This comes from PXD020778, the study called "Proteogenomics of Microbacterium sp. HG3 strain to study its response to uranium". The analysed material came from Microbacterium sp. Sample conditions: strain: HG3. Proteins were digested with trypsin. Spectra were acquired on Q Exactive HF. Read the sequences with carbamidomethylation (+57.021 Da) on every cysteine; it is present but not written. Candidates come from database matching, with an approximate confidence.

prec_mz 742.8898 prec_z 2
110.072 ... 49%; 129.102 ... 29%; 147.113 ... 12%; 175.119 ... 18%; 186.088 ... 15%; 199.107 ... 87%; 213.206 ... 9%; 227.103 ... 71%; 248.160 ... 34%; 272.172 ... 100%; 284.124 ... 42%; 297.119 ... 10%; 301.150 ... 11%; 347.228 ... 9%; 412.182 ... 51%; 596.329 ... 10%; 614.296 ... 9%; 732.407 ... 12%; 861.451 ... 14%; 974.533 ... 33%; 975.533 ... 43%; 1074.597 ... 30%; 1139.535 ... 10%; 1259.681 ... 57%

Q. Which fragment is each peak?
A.
199.107	a2
227.103	b2
412.182	b4
110.072	H immonium
284.124	b3
248.160	y2
974.533	y8
129.102	y1-H2O
186.088	int. GQ
861.451	y7
732.407	y6
147.113	y1
347.228	y3

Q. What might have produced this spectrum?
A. PEGQVLEFTHVTK
Confidence: 0.99

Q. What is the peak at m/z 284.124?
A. mz=284.124; ion=b3; description=the first 3 residues (PEG), charge 1+

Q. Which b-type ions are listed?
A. b2, b3 and b4.